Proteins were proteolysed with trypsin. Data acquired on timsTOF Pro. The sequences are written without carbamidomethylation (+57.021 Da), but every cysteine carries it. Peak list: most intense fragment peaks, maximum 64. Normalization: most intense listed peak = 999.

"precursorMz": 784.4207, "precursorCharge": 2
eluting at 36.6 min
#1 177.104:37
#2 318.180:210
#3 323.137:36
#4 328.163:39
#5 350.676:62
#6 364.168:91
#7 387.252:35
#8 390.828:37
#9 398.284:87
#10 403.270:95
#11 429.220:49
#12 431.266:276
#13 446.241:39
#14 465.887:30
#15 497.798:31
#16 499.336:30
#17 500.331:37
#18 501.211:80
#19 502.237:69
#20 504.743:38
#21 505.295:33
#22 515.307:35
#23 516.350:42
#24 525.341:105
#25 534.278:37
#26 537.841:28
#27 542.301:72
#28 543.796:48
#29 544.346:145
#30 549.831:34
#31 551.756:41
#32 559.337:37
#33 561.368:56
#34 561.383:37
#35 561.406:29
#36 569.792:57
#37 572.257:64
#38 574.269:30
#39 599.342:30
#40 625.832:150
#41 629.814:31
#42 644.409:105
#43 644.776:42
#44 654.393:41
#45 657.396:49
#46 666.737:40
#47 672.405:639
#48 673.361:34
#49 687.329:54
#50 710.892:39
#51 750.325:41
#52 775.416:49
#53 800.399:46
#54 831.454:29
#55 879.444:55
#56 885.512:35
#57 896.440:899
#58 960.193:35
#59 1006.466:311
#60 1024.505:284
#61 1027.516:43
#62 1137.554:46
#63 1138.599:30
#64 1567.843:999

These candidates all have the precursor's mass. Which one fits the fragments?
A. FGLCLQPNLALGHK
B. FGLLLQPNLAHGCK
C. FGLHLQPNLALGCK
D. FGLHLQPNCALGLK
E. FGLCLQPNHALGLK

Final answer: B, FGLLLQPNLAHGCK. Compare the matched b and y ions: 3 for A, 10 for B, 5 for C, 4 for D and 3 for E.

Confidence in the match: 99%
Labelled peaks: a2 at 177.10; b3 at 318.18; y3 at 364.17; a4 at 403.27; b4 at 431.27; a5 at 516.35; b5 at 544.35; y5 at 572.26; y11++ at 625.83; a6 at 644.41; b6-H2O at 654.39; b6 at 672.41; y13++ at 710.89; p-H2O++ at 775.42; y8 at 896.44; y9 at 1024.51; p at 1567.84